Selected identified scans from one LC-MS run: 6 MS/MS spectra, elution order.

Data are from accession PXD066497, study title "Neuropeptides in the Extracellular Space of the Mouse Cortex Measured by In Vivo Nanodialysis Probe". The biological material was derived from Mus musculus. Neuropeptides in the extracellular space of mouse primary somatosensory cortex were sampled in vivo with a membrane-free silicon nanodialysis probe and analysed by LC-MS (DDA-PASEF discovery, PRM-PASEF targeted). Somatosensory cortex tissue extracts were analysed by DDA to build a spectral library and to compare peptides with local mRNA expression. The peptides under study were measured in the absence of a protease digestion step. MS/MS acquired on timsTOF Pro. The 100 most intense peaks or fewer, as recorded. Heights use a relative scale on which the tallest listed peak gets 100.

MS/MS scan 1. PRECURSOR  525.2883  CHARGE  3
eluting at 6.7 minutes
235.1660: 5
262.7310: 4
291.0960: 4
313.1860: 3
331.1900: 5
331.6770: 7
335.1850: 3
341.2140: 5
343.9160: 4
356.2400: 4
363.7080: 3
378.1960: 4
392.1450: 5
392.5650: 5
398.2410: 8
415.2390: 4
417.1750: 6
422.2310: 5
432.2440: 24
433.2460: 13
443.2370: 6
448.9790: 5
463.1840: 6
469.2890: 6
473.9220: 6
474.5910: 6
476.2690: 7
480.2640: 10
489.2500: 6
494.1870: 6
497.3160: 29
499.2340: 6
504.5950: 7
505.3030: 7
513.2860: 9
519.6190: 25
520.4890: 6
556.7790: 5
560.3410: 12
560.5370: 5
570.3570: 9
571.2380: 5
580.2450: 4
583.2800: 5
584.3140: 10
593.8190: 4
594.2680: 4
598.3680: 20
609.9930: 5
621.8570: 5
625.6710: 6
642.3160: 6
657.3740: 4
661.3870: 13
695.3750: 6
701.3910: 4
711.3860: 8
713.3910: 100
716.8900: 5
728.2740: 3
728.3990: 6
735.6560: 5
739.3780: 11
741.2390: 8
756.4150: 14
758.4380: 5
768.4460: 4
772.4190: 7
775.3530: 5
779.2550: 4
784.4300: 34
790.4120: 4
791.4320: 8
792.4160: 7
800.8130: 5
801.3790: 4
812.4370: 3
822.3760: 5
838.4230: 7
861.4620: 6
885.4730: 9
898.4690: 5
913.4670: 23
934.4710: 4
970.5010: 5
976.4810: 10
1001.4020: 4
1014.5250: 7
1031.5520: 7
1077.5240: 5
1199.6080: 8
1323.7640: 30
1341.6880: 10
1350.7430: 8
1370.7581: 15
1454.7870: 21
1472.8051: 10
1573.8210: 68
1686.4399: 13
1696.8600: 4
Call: IRQVTDAETKPKST
Estimated probability: 99%
Chemical formula: C66H116N20O24; Theoretical neutral mass: 1572.8471 Da; Explained intensity: 42%; Backbone bonds with an ion: 9 of 13; Measured neutral mass: 1572.843 Da
Explained peaks:
  313.19 int PKS
  331.19 y6(2+)
  335.19 y3
  422.23 y8-H2O(2+)
  432.24 y4
  433.25 y4 M+1
  497.32 b4
  519.62 precursor-NH3(3+)
  560.34 y5
  598.37 b5
  661.39 y6
  695.38 b6-H2O
  713.39 b6
  772.42 y7-H2O
  784.43 b7
  790.41 y7
  861.46 y8
  885.47 a8
  913.47 b8
  976.48 y9
  1014.53 b9
  1077.52 y10
  1350.74 b12-NH3
  1454.79 b13

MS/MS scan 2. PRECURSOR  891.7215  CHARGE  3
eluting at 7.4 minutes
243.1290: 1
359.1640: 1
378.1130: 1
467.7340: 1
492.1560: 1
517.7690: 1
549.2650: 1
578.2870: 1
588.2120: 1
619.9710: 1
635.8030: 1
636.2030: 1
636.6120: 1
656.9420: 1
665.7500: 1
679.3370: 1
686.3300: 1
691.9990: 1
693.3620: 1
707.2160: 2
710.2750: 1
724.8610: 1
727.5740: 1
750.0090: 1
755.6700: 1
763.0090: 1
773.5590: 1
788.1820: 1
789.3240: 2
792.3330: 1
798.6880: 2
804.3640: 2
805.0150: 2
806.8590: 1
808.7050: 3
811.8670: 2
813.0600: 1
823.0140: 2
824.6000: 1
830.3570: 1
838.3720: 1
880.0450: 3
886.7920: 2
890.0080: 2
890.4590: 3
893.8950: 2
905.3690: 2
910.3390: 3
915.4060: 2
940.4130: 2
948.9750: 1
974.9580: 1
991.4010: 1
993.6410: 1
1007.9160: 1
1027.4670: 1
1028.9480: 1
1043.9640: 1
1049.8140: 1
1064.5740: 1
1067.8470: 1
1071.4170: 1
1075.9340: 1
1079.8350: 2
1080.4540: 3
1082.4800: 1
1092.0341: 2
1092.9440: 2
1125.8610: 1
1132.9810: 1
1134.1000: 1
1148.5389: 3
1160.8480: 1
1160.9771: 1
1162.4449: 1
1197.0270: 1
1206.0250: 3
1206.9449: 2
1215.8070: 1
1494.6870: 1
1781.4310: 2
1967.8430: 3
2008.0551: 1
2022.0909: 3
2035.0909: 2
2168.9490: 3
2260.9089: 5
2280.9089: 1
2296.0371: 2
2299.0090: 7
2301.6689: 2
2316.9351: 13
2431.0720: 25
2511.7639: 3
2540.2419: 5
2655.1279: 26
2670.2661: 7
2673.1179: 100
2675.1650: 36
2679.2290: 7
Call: ELLGTGDNRAKDSHQQESTNNDED
Estimated probability: 90%
Chemical formula: C104H165N35O48; Theoretical neutral mass: 2672.1546 Da; Explained intensity: 14%; Backbone bonds with an ion: 8 of 23; Measured neutral mass: 2672.143 Da
Explained peaks:
  243.13 b2
  378.11 y3
  492.16 y4
  679.34 b13(2+)
  686.33 b7
  974.96 b18-H2O(2+)
  1071.42 y19-H2O(2+)
  1080.45 y19(2+)
  1082.48 b20-H2O(2+)
  1148.54 b21(2+)
  1197.03 b22-H2O(2+)
  1206.03 b22(2+)
  2260.91 y20
  2296.04 b21
  2431.07 y22

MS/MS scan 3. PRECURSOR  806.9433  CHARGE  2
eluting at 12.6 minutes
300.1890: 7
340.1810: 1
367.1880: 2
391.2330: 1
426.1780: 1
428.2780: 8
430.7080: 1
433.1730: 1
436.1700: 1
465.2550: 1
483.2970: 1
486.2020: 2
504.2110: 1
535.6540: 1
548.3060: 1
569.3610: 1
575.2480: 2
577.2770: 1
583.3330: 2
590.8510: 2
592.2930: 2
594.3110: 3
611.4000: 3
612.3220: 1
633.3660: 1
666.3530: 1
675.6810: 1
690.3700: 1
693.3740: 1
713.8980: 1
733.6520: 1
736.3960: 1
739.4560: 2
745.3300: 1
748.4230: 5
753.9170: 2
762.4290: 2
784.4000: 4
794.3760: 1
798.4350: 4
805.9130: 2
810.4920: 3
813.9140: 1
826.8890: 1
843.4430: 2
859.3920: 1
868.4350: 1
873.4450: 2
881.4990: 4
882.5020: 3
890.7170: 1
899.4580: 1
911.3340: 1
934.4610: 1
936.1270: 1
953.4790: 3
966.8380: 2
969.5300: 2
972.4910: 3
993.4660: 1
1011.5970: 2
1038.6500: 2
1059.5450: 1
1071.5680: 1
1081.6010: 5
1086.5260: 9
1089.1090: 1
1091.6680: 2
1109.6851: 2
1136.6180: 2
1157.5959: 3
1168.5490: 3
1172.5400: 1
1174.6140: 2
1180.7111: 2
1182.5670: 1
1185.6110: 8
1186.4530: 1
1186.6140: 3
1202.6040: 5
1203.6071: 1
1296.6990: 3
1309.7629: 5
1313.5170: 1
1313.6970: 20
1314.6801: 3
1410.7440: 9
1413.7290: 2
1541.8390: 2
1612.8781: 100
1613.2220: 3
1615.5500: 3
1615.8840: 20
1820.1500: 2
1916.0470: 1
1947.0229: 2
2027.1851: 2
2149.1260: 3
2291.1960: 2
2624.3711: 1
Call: MTAEAAQRLNVKPLA
Estimated probability: 99%
Chemical formula: C69H121N21O21S; Theoretical neutral mass: 1611.8767 Da; Explained intensity: 55%; Backbone bonds with an ion: 11 of 14; Measured neutral mass: 1611.872 Da
Explained peaks:
  300.19 y3
  428.28 y4
  433.17 b4
  486.20 b5-H2O
  504.21 b5
  575.25 b6
  590.85 y11(2+)
  753.92 b14-NH3(2+)
  762.43 b14(2+)
  798.44 precursor-NH3(2+)
  859.39 b8
  972.49 b9
  1038.65 y9
  1086.53 b10
  1109.69 y10
  1180.71 y11
  1185.61 b11
  1186.61 b11 M+1
  1309.76 y12
  1313.70 b12
  1410.74 b13
  1612.88 precursor

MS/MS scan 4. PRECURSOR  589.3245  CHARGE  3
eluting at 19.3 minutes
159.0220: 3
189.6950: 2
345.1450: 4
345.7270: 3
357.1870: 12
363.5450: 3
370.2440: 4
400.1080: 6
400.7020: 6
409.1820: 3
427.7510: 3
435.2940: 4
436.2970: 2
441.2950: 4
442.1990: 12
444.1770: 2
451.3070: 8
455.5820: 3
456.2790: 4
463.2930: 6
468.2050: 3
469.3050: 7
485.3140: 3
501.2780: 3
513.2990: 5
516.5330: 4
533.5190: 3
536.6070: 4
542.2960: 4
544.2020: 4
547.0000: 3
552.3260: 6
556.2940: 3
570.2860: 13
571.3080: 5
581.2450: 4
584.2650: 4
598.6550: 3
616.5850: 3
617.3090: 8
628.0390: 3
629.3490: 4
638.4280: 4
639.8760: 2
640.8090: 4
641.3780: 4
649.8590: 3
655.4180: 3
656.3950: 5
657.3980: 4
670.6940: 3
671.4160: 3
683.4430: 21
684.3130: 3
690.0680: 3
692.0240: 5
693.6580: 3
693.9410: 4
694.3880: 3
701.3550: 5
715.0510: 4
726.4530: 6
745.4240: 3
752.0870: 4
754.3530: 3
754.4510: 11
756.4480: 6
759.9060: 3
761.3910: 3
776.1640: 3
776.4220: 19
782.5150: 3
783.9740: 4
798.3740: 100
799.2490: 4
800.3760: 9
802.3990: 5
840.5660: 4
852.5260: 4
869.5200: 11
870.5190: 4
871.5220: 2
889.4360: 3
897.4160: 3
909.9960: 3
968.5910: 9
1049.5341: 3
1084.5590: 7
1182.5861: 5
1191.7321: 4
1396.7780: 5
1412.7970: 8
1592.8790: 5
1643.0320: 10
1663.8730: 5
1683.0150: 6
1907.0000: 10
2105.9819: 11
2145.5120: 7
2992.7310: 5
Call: TLIQKVWVPMKPYY
Estimated probability: 99%
Chemical formula: C87H132N18O19S; Theoretical neutral mass: 1764.9637 Da; Explained intensity: 36%; Backbone bonds with an ion: 9 of 13; Measured neutral mass: 1764.952 Da
Explained peaks:
  345.15 y2
  370.24 int IQK
  442.20 y3
  456.28 b4
  570.29 y4
  617.31 int PMKPY
  683.44 b6
  684.31 y5-NH3
  776.42 y12(2+)
  798.37 y6
  869.52 b7
  870.52 b7 M+1
  871.52 b7 M+2
  968.59 b8
  1182.59 y9

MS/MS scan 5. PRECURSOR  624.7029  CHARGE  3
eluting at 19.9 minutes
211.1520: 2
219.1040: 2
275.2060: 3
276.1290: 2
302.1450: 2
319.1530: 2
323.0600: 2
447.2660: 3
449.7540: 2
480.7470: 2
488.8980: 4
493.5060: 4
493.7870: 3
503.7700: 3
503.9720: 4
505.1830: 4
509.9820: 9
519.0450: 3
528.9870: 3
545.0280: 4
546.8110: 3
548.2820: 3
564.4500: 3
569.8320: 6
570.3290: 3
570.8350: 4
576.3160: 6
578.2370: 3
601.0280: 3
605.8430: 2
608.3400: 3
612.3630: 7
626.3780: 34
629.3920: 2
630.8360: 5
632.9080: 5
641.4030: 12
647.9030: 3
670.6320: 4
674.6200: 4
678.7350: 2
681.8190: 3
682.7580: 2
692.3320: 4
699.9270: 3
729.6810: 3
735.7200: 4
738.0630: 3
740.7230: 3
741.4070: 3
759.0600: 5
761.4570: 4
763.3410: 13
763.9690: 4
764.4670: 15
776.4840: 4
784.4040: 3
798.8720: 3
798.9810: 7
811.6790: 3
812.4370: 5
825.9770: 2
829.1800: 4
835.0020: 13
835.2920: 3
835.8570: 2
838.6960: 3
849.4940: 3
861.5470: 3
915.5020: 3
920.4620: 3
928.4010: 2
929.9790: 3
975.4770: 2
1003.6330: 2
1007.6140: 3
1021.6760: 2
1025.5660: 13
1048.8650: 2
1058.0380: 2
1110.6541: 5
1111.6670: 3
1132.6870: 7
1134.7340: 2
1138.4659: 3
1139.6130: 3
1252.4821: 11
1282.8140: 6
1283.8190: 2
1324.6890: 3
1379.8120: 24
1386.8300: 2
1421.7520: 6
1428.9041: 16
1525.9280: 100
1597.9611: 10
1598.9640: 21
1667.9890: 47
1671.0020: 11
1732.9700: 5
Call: GFAAPFFIVRHQLLKK
Estimated probability: 99%
Chemical formula: C92H142N24O18; Theoretical neutral mass: 1871.0934 Da; Explained intensity: 32%; Backbone bonds with an ion: 8 of 15; Measured neutral mass: 1871.087 Da
Explained peaks:
  275.21 y2
  276.13 b3
  632.91 y10-NH3(2+)
  641.40 y10(2+)
  798.98 y13(2+)
  825.98 y14-NH3(2+)
  1021.68 y8
  1134.73 y9
  1428.90 y11
  1525.93 y12
  1667.99 y14

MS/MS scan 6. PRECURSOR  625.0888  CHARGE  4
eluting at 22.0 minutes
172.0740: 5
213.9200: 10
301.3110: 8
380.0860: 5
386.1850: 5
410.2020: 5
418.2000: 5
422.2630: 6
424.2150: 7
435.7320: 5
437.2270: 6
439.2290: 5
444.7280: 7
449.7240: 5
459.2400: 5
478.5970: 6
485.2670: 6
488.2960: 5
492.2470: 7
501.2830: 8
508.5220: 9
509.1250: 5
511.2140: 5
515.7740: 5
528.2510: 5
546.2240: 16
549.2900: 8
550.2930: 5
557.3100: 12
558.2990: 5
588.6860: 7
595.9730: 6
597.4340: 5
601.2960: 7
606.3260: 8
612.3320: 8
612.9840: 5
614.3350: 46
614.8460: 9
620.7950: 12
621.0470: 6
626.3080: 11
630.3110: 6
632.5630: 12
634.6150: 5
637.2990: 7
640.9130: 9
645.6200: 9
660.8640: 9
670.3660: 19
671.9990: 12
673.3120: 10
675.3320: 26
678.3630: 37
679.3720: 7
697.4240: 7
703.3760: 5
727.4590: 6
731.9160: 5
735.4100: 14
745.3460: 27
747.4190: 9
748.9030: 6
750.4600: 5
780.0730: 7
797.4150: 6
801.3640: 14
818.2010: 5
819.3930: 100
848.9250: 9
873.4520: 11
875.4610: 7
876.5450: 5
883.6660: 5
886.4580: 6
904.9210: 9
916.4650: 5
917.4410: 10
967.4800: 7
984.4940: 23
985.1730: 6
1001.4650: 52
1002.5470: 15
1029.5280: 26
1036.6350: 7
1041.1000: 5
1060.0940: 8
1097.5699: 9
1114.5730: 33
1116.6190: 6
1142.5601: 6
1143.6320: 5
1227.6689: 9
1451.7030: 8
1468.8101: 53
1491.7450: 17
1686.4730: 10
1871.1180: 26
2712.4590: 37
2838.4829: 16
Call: FALRTDDPLLQLLQKAQQERN
Estimated probability: 90%
Chemical formula: C109H181N33O34; Theoretical neutral mass: 2496.3449 Da; Explained intensity: 37%; Backbone bonds with an ion: 10 of 20; Measured neutral mass: 2496.326 Da
Explained peaks:
  410.20 b7(2+)
  418.20 y3
  437.23 y7(2+)
  449.72 b8-H2O(2+)
  488.30 b4
  492.25 y8-H2O(2+)
  528.25 y4-H2O
  549.29 y9-NH3(2+)
  614.34 y10(2+)
  678.36 y11(2+)
  745.35 y6
  819.39 b7
  873.45 y7
  916.47 b8
  984.49 y8-NH3
  1029.53 b9
  1097.57 y9-NH3
  1114.57 y9
  1227.67 y10
  1468.81 y12